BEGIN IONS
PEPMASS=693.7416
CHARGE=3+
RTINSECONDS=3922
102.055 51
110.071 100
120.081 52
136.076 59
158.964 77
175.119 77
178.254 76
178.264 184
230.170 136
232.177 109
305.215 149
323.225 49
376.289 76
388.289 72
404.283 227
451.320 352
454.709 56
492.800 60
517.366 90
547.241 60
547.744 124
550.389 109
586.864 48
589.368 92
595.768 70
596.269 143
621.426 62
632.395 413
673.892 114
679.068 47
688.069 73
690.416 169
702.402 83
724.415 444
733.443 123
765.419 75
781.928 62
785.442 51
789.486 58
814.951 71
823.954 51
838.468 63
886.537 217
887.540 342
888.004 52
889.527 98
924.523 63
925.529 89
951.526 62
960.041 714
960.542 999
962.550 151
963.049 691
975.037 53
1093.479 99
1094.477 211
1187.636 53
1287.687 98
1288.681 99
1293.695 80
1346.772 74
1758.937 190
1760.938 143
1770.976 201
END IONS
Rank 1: no reliable match

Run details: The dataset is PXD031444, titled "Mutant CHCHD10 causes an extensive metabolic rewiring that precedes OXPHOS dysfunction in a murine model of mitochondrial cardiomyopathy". Biological source: Mus musculus. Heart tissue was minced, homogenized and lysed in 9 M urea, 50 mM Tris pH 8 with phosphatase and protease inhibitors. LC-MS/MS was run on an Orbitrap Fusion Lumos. Experimental condition: material: heart. The digest was prepared with trypsin. Fragmentation was carried out by HCD, with Orbitrap Fusion Lumos as the instrument.